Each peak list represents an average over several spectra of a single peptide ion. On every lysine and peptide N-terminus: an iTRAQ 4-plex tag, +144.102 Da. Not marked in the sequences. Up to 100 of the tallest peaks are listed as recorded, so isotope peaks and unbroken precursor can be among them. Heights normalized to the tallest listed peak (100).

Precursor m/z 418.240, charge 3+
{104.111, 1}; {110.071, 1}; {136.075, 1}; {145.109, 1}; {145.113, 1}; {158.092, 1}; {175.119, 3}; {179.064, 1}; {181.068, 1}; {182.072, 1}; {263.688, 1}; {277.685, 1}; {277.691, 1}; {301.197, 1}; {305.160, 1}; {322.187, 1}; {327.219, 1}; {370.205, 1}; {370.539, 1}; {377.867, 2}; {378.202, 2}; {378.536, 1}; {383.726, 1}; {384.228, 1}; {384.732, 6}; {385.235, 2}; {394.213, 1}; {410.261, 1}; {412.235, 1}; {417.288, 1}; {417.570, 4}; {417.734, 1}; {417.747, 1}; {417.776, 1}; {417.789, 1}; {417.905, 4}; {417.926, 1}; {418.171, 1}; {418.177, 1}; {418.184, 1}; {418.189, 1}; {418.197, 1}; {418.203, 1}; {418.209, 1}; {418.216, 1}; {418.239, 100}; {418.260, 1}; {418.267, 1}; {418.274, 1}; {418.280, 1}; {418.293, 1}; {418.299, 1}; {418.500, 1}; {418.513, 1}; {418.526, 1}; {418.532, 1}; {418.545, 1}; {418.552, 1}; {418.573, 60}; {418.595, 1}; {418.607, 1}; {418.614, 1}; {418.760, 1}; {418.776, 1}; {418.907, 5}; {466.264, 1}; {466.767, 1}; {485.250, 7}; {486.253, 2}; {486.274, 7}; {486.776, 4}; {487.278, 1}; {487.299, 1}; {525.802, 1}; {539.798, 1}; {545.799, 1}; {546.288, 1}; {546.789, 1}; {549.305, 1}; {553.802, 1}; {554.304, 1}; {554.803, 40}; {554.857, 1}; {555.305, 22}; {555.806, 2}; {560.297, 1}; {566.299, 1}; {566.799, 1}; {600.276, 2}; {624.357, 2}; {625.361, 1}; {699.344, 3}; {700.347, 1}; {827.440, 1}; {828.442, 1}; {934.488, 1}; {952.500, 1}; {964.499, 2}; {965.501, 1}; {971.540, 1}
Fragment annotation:
y1 +R: 175.12
y2 +F: 322.19
y3 +Y: 485.25
y4 +D: 600.28
y5 +V: 699.34
y6 +K: 971.54
y6++: 486.27
b2++ +HK: 277.69
b3++ +V: 327.22
b4++ +D: 384.73
b5++ +Y: 466.26
b6++ +F: 539.80
y1-NH3: 158.09
y2-NH3: 305.16
precursor-H2O+++: 412.24
precursor+++: 418.24
int. KVD: 487.30
H immonium: 110.07
Y immonium: 136.08
whole tag: 145.11
b4++ 13C: 385.24
b5++ 13C: 466.77
y3 13C: 486.25
y6++ 13C: 486.78
y6++ 13C2: 487.28
y5 13C: 700.35
Matches:
1) HKVDYFR (prob. 99%)
Modified residues: only the fixed ones
Elemental formula: C53[13C]6H89N15[15N]2O13
Share of listed intensity explained: 45%
Backbone bonds with an ion: 6 of 6
Species: Plasmodium falciparum
Residues the ladder does not order: none

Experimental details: Taxonomy: Plasmodium falciparum. The method of fragmentation was HCD.